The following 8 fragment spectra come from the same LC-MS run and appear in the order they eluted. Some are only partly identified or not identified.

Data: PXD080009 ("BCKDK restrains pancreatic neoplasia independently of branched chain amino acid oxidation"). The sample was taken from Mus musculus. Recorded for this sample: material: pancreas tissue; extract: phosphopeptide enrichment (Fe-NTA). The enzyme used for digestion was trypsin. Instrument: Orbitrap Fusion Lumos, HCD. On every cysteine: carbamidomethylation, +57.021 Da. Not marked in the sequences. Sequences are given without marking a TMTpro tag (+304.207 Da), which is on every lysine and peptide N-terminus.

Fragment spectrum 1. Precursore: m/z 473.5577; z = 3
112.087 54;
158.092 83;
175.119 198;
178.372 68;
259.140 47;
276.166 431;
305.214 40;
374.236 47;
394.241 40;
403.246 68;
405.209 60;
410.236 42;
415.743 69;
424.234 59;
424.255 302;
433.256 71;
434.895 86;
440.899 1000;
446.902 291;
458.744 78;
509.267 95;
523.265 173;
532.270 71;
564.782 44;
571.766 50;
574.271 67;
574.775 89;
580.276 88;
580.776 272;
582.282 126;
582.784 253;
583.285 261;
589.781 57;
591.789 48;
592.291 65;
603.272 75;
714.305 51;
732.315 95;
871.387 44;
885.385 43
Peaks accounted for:
y1 175.119
y2 276.166
y3 405.209
b4^2 424.234
y1-NH3 158.092
y2-NH3 259.140
y5-H3PO4 603.272
y6-H3PO4 732.315
b5-H3PO4^2 458.744
b6-H3PO4^2 523.265
parent-H3PO4^3 440.899
R-NH3 immonium 112.087
cleaved tag 305.214
Best candidate: QREES[+79.9663]ETR [secure, 99%]
Precursor error: -0.7 ppm
Backbone bonds with an ion: 4 of 7
Order not fixed by the main ion series: Q1-E4

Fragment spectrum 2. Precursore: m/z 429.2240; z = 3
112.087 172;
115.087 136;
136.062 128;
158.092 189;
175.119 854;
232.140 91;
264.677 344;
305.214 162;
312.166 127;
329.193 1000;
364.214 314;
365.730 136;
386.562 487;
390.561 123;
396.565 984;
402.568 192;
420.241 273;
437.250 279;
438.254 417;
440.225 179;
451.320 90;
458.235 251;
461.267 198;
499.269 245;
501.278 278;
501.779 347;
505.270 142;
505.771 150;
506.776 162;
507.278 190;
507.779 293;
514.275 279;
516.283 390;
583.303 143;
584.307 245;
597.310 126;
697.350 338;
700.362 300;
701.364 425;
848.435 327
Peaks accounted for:
y1 175.119
y2 232.140
y3 329.193
y4 458.235
y6^2 364.214
y1-NH3 158.092
y3-NH3 312.166
y4-H2O 440.225
y5-NH3 597.310
b2-H3PO4 461.267
b4-H3PO4^2 365.730
parent-H3PO4^3 396.565
R-NH3 immonium 112.087
cleaved tag 305.214
Best candidate: SS[+79.9663]LREPGR [uncertain, 60%]; else S[+79.9663]SLREPGR [outside chance, 35%]

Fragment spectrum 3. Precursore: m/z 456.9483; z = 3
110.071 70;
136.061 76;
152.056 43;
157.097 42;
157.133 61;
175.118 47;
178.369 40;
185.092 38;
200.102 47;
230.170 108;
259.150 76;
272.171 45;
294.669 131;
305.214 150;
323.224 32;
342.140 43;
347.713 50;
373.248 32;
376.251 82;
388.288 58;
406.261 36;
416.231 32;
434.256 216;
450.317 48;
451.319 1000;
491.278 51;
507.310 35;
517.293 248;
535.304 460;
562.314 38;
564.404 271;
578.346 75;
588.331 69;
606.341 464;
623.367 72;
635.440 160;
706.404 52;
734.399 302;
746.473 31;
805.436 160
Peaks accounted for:
y1 451.319
y2 564.404
y3 635.440
b1 434.256
b2 535.304
b3 606.341
b4 734.399
b5 805.436
y4-NH3 746.473
b2-H2O 517.293
b3-H2O 588.331
a1 406.261
a2 507.310
a3 578.346
a4 706.404
int. AQ 200.102
cleaved tag 305.214
Best candidate: ETAQAIK [probable, 85%]; else ETAQALK [outside chance, 15%]
Precursor error: -2.8 ppm
Backbone bonds with an ion: 6 of 6
Order not fixed by the main ion series: none

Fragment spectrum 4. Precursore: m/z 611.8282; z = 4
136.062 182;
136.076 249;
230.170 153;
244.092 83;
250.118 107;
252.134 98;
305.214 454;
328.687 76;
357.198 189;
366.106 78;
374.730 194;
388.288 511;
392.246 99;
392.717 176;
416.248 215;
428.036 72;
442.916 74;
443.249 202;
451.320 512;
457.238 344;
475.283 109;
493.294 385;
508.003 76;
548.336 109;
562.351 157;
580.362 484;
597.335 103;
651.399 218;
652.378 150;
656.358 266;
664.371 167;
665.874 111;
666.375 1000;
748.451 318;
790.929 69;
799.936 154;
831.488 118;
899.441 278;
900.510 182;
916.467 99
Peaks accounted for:
y1 451.320
y2 580.362
y3 651.399
y4 748.451
y4^2 374.730
b1 392.246
b2 493.294
b3 656.358
b5 899.441
b6^2 666.375
y2-H2O 562.351
y5-H3PO4 831.488
y5-H3PO4^2 416.248
b2-H2O 475.283
b9-H3PO4^2 799.936
int. QD 244.092
int. PST[+79.9663] 366.106
int. DK 548.336
Y immonium 136.076
cleaved tag 305.214
Best candidate: STYQDKPST[+79.9663]PAEK [probable, 95%]
Precursor error: +0.8 ppm
Backbone bonds with an ion: 9 of 12
Order not fixed by the main ion series: Q4-D5, P7-T9

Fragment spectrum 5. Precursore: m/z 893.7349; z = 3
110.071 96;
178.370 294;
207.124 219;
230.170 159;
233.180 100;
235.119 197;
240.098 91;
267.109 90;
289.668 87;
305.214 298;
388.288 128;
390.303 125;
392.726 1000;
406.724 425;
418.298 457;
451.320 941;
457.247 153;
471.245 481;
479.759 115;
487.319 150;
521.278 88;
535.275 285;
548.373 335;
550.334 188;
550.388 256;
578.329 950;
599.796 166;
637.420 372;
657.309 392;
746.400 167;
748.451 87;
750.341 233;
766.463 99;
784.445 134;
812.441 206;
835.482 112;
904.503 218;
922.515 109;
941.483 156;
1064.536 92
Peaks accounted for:
y1 451.320
y2 550.388
y3 637.420
y4 766.463
b1 418.298
b2 578.329
b4 812.441
b4^2 406.724
b5 941.483
b5^2 471.245
b6^2 535.275
b7^2 599.796
b8^2 657.309
b10^2 750.341
y4-H2O 748.451
y5-H3PO4 835.482
y6-H3PO4 922.515
a1 390.303
a2 550.334
a4 784.445
int. PH-CO 207.124
int. PH 235.119
int. HE 267.109
H immonium 110.071
cleaved tag 305.214
Best candidate: LCPHEQEDADCSS[+79.9663]ESVK [probable, 85%]; else LCPHEQEDADCS[+79.9663]SESVK [outside chance, 15%]
Precursor error: -0.8 ppm
Backbone bonds with an ion: 12 of 16
Order not fixed by the main ion series: P3-H4, A9-D10, C11-S13

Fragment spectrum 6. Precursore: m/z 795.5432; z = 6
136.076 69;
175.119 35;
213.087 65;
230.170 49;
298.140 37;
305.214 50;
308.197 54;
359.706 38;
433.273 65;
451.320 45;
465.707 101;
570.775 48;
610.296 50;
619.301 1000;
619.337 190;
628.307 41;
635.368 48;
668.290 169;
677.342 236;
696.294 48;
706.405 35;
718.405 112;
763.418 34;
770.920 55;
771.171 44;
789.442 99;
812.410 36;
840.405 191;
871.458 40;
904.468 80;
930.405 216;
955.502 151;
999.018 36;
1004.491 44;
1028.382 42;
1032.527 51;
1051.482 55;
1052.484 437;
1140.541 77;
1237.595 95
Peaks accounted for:
y8^2 812.410
y12^2 1004.491
b1 433.273
b3 619.337
b4 718.405
b5 789.442
b6 904.468
b7 1032.527
y3-H3PO4 635.368
y4-H3PO4 706.405
y8-H3PO4^2 763.418
y10-H3PO4^2 871.458
y12-H3PO4^2 955.502
y13-H3PO4^2 999.018
int. PAE 298.140
cleaved tag 305.214
Best candidate: QADVADQQTTELPAENGETENQSPASEEEKEAKS[+79.9663]D [probable, 90%]
Precursor error: -3.9 ppm
Backbone bonds with an ion: 8 of 34
Order not fixed by the main ion series: A2-D3, Q8-S23, P24-E27, E28-D35

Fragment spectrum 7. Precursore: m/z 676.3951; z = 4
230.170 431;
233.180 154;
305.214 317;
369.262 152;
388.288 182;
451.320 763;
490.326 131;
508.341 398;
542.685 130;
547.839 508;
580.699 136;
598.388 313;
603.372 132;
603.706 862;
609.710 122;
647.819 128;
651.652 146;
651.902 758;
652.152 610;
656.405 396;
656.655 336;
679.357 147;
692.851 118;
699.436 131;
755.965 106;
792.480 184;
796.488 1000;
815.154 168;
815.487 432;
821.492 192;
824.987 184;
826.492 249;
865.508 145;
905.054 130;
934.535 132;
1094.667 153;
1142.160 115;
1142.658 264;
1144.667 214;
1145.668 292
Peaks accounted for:
y1 451.320
y2 598.388
y3 699.436
y4 796.488
b1^2 369.262
b3^2 490.326
b4 1094.667
b4^2 547.839
b6^3 542.685
b7^3 580.699
y5-H3PO4 865.508
y8-H3PO4^2 755.965
y11-H3PO4^2 934.535
b8-H3PO4^2 905.054
parent-H3PO4^4 651.902
cleaved tag 305.214
parent-H3PO4^4+i 652.152
Best candidate: KLEDVKNS[+79.9663]PTFK [secure, 99%]
Precursor error: -1.8 ppm
Backbone bonds with an ion: 9 of 11
Order not fixed by the main ion series: L2-E3, V5-K6

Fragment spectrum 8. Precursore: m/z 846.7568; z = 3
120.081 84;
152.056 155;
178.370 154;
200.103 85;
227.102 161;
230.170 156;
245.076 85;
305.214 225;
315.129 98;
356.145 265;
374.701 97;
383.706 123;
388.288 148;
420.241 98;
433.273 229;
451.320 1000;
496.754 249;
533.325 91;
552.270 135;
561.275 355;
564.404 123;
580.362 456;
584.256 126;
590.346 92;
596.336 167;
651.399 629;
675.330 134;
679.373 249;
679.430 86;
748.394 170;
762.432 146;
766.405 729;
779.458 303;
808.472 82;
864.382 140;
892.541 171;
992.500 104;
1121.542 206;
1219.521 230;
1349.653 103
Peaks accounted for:
y1 451.320
y2 580.362
y3 651.399
y4 779.458
y5 892.541
b1 433.273
b2 596.336
b4 864.382
b7 1219.521
y4-NH3 762.432
b3-H3PO4 679.373
b4-H3PO4 766.405
b6-H3PO4 992.500
b7-H3PO4 1121.542
b9-H3PO4 1349.653
int. AQ 200.103
int. PE 227.102
int. DAQ 315.129
int. PEE 356.145
int. PEEID 584.256
cleaved tag 305.214
Best candidate: QYT[+79.9663]SPEEIDAQLQAEK [uncertain, 60%]; else QYTS[+79.9663]PEEIDAQLQAEK [uncertain, 40%]